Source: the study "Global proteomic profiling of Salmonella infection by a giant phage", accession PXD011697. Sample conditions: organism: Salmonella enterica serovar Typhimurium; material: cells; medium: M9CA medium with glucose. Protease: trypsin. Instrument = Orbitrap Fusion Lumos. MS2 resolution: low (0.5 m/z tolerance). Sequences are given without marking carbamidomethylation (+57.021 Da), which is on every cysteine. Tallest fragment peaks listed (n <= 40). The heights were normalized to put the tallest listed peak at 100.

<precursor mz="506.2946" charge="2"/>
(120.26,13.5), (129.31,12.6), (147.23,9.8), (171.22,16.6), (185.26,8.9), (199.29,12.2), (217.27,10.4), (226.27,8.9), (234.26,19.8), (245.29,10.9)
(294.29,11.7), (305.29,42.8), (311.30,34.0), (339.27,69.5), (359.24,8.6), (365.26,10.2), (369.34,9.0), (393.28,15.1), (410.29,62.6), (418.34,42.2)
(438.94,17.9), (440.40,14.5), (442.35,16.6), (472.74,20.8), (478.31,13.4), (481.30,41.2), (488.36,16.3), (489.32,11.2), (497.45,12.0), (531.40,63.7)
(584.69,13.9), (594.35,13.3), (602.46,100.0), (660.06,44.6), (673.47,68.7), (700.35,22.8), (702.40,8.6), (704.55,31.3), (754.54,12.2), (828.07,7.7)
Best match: (pyro)-QNLAALIASK
Confidence: moderate, 80%
Next best: (pyro)-QNIAALIASK, very weak, 20%
Mass alone cannot separate the I and L versions.
Assigned peaks (first sequence):
147.23	y1
217.27	y2-17
226.27	b2
234.26	y2
305.29	y3
311.30	a3
339.27	b3
393.28	b4-17
410.29	b4
418.34	y4
481.30	b5
497.45	precursor-18^2
531.40	y5
594.35	b6
602.46	y6
673.47	y7